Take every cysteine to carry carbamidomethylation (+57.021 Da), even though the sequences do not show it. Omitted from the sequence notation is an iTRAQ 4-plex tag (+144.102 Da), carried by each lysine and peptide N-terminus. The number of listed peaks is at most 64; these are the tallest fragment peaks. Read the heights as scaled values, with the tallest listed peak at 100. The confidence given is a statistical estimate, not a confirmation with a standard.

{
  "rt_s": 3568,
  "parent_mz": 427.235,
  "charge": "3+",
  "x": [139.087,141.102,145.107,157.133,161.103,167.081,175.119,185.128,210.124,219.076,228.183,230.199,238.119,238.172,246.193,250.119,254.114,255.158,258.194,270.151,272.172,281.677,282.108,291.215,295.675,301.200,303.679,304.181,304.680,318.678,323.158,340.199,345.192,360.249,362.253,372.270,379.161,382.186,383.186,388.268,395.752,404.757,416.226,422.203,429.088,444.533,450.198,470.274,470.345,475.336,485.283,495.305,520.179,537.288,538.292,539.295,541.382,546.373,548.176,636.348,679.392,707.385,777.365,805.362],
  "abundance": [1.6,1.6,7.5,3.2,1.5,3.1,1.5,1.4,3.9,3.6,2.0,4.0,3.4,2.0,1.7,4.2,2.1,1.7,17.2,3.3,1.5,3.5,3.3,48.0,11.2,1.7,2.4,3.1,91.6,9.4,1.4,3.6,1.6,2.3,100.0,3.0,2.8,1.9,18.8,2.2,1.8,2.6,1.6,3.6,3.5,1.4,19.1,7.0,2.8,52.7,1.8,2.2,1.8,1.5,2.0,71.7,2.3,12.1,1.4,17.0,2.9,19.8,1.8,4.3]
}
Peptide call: LPDS[Phospho]PALAK
Confidence: secure, 99%
Molecular formula: C49[13C]6H95N12[15N]2O18P
Monoisotopic mass: 1278.6828 Da
Share of listed intensity explained: 60%
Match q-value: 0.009
Source protein: Stromal interaction molecule 1 (STIM1, Q13586)
Species: Homo sapiens
Precursor neutral mass: 1278.683 Da
Order not fixed by the main ion series: P2-D3, S4-P5
Peaks accounted for: 291.22: y1, 362.25: y2, 475.34: y3, 238.17: y3^2+, 546.37: y4, 258.19: b1, 470.27: b3, 805.36: b6, 539.30: b4-H3PO4, 636.35: b5-H3PO4, 707.39: b6-H3PO4, 230.20: a1, 777.37: a6, 157.13: int(AL-CO), 185.13: int(AL), 548.18: int(PDS[Phospho]PA), 145.11: tag ion

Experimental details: The sample was obtained from Homo sapiens. Conditions of this sample: strain: HCT116; material: cells; extract: IMAC phosphopeptide enrichment; itraq mix: metastatic clone (116, 117) and non-metastatic parent clone (114, 115). Digested with trypsin. MS instrument: LTQ Orbitrap Velos.